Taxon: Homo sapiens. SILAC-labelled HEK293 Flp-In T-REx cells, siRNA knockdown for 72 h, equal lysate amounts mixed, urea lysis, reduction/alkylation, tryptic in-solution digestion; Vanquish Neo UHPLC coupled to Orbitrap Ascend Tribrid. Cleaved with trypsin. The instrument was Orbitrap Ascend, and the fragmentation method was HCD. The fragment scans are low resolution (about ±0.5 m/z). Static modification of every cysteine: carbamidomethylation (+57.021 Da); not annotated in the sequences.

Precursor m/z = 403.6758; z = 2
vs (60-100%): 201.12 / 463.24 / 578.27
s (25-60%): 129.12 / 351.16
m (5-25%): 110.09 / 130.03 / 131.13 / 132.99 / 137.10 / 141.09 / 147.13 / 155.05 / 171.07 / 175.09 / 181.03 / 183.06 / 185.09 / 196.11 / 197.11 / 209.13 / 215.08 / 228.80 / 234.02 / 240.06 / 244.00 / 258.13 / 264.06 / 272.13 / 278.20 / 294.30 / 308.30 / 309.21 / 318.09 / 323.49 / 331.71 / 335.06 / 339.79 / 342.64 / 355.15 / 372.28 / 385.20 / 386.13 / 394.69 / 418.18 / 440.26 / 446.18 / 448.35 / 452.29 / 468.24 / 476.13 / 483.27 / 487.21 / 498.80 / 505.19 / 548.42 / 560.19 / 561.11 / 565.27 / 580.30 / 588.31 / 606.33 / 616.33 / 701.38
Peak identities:
mz,ion
175.09,y1
183.06,b2-H2O
201.12,b2
272.13,y2
394.69,prec-H2O++
446.18,y4
448.35,b4
606.33,y5
Sequences that fit:
- EACSSPR (prob. 0.95)
PTMs: only the fixed ones
Precursor mass error: -2.2 ppm
Taxon: Homo sapiens
Measured neutral mass: 805.337 Da
Residues whose order the peaks leave open: E1-A2